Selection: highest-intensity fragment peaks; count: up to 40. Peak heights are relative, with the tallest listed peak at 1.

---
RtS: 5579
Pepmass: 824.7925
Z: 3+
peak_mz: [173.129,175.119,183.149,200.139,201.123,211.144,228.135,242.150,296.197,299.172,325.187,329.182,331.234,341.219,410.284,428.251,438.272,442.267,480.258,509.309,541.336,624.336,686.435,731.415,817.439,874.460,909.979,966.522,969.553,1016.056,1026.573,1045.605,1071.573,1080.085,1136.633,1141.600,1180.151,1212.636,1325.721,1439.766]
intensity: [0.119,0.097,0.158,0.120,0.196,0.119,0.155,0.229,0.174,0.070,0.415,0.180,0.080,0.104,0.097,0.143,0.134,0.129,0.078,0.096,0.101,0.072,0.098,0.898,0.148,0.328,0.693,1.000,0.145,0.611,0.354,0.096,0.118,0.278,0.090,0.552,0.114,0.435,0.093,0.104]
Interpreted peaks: 175.119 = y_1, 480.258 = y_4, 1045.605 = y_9, 731.415 = y_12(2+), 817.439 = y_14(2+), 874.460 = y_15(2+), 909.979 = y_16(2+), 966.522 = y_17(2+), 1016.056 = y_18(2+), 1080.085 = y_19(2+), 1136.633 = y_20(2+), 1180.151 = y_21(2+), 201.123 = b_2, 442.267 = b_4, 541.336 = b_5, 1071.573 = y_19-NH3(2+), 296.197 = b_3-H2O, 173.129 = a_2, 183.149 = int. PL-CO, 200.139 = int. QV-CO, 211.144 = int. PL, 228.135 = int. QV, 242.150 = int. LQ, 299.172 = int. LAN, 329.182 = int. SLQ, 341.219 = int. LQV, 428.251 = int. SLQV
Likeliest peptide: ISLQVLANGDPYRPLLIEAFSR (very strong)
Modifications: none | Calculated mass: 2471.3536 Da | Explained intensity: 71% | Source protein: N/a (Copine, D7FXN0) | Residues: 211-232 | Taxon: Ectocarpus siliculosus | Neutral mass: 2471.356 Da

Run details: Biological source: Ectocarpus siliculosus. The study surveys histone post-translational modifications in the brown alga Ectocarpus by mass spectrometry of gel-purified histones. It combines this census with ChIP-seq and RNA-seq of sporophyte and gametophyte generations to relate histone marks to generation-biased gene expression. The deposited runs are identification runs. Digested with trypsin. Instrument = Q Exactive HF-X; fragmentation = HCD.